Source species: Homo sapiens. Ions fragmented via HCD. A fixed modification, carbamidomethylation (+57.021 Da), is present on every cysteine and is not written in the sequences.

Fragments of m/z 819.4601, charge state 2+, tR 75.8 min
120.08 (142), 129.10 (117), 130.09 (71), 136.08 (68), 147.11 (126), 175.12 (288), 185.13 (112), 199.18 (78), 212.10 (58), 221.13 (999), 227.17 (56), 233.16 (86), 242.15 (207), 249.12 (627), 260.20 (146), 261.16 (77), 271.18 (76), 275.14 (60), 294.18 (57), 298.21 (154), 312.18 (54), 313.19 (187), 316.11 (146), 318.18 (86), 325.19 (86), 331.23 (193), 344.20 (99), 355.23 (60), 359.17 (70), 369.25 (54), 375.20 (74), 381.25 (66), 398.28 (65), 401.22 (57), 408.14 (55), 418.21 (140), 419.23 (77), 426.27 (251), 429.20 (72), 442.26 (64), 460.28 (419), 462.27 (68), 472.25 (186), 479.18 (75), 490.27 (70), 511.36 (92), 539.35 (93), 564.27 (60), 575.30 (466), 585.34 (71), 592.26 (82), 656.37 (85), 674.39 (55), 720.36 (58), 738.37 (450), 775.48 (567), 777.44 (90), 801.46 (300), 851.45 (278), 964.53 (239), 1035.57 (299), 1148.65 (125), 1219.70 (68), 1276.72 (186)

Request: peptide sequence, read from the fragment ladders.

Precursor m/z 819.4601, charge 2+, neutral mass 1636.906 Da.

y series (read from the C-terminus; start 19.018, water plus a proton):
y1 147.11: +128.09 = K
y2 260.20: +113.09 = L/I
y3 331.23: +71.03 = A
y4 460.28: +129.05 = E
y5 575.30: +115.02 = possibly D
y6 738.37: +163.07 = Y
y7 851.45: +113.08 = L/I
y8 964.53: +113.08 = L/I
y9 1035.57: +71.04 = A
y10 1148.65: +113.08 = L/I
y11 1219.70: +71.05 = A
y12 1276.72: +57.02 = G
Step from the last y ion to MH+: 361.19 = a gap, not read here

b series, reading in from the N-terminus, initial value a proton (1.007):
b2 249.12: +248.11 = a gap (could be F + T, in either order)
b4 419.23: +170.11 = a gap (could be A + V, or G + L/I, in either order)
b5 490.27: +71.04 = A
b7 674.39: +184.12 = a gap (could be A + L/I, in either order)

From b 249.12, y 1276.72 and the neutral mass: 113.08 = L/I

Result: [248.11 Da]LGALALLY[115.02 Da]EALK, incomplete where a mass is shown. I and L are not distinguished.

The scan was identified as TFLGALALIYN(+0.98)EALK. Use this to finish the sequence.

The gap of 248.11 is TF, calculated 248.116.
The gap of 115.02 is N(+0.98), calculated 115.027.
The whole peptide comes to 1636.908 Da, against 1636.906 measured.

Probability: 0.99
Assignments: {"y1": 147.11, "y2": 260.20, "y3": 331.23, "y4": 460.28, "y5": 575.30, "y6": 738.37, "y7": 851.45, "y8": 964.53, "y9": 1035.57, "y10": 1148.65, "y11": 1219.70, "y12": 1276.72, "b2": 249.12, "b4": 419.23, "b5": 490.27, "b7": 674.39, "y1-H2O": 129.10, "y1-NH3": 130.09, "y4-H2O": 442.26, "y6-H2O": 720.36, "b3-H2O": 344.20, "b4-H2O": 401.22, "b5-H2O": 472.25, "b6-H2O": 585.34, "b7-H2O": 656.37, "a2": 221.13, "a5": 462.27, "internal AL": 185.13, "internal LI-CO": 199.18, "internal LI": 227.17, "internal FL-CO": 233.16, "internal LGA": 242.15, "internal FL": 261.16, "internal LAL": 298.21, "internal GALA": 313.19, "internal N(+0.98)EA": 316.11, "internal FLG": 318.18, "internal LGAL": 355.23, "internal ALAL": 369.25, "internal YN(+0.98)E": 408.14, "internal N(+0.98)EAL": 429.20, "internal YN(+0.98)EA": 479.18, "Imm-F": 120.08, "Imm-Y": 136.08}